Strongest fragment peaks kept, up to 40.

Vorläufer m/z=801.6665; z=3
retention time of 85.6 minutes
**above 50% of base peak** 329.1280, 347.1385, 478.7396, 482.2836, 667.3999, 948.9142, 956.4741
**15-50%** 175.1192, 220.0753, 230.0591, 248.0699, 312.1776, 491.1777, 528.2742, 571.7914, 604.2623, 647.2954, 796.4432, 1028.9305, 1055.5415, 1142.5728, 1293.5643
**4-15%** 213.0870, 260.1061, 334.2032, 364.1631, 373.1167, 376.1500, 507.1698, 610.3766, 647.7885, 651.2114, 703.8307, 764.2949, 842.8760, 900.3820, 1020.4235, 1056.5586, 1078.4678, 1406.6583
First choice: C[+57.0215]SVC[+57.0215]PDYDLC[+47.9847]SVC[+57.0215]EGKGLHR, probability 90%
Formula: C95H151N29O36S4
Theoretical neutral mass: 2401.9759 Da
Mass error: +0.7 ppm
Taxon: Homo sapiens
Neutral mass: 2401.978 Da
Residues the ladder does not order: C1-S2, Y7-D8, G17-L18
Ions assigned: 175.12 is y1+, 213.09 is int(PD), 220.08 is a2+, 230.06 is b2-H2O+, 248.07 is b2+, 260.11 is int(VC[+57.0215]), 312.18 is y2+, 329.13 is b3-H2O+, 334.20 is y6++, 347.14 is b3+, 373.12 is int(C[+57.0215]PD), 376.15 is int(PDY), 478.74 is y8++, 482.28 is y4+, 491.18 is int(PDYD), 507.17 is b4+, 528.27 is y9++, 571.79 is y10++, 604.26 is int(PDYDL), 610.38 is y5+, 667.40 is y6+, 703.83 is y12++, 796.44 is y7+, 842.88 is y14++, 900.38 is y15++, 948.91 is y16++, 956.47 is y8+, 1020.42 is y17-NH3++, 1028.93 is y17++, 1055.54 is y9+, 1078.47 is y18++, 1142.57 is y10+, 1293.56 is y11+, 1406.66 is y12+

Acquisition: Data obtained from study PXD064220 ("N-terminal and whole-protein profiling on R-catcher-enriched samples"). Source organism: Homo sapiens. The study purifies N-terminally arginylated proteins and their interacting partners from human cell lines (HMEC and T-47D) using the R-catcher affinity reagent. The enriched proteins are profiled by N-terminomics and whole-protein proteomics. These runs are the whole-protein (global) analysis, split into high-pH reversed-phase fractions across four samples. The sample: material: cell line lysate, R-catcher-enriched proteins; treatment: R-catcher pull-down (N-terminal arginylation binder); extract: whole-protein tryptic digest, high-pH RPLC fractionated; fraction: high-pH fraction 07. Digestion enzyme: trypsin. Acquisition details: instrument Q Exactive, fragmentation HCD.